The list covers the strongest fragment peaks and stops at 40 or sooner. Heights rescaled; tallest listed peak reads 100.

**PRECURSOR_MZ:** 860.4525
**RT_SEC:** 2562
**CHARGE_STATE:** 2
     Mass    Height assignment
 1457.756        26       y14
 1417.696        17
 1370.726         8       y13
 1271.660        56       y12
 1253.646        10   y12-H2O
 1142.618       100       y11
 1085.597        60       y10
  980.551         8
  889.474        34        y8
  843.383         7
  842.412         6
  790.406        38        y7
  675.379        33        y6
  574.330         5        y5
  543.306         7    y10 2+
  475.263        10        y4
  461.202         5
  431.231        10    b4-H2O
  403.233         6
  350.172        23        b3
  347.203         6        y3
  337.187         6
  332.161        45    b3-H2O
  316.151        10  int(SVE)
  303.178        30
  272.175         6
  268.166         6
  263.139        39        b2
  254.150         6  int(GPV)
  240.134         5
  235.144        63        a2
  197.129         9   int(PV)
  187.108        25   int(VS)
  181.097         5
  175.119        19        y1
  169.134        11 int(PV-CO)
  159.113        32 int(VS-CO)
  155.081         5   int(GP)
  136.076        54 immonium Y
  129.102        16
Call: YVSVEGPVVDTVQATR
Estimated probability: 99%
Chemical formula: C75H122N20O26
Mass error: +3.8 ppm
Share of listed intensity explained: 86%
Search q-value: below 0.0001
Residues whose order the peaks leave open: Y1-V2, P7-V8, A14-T15

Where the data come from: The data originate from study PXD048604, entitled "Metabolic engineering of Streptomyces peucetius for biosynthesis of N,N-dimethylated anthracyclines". Species of origin: Streptomyces peucetius subsp. caesius. Proteins were digested with trypsin. Fragmentation by HCD; spectra measured on Q Exactive HF.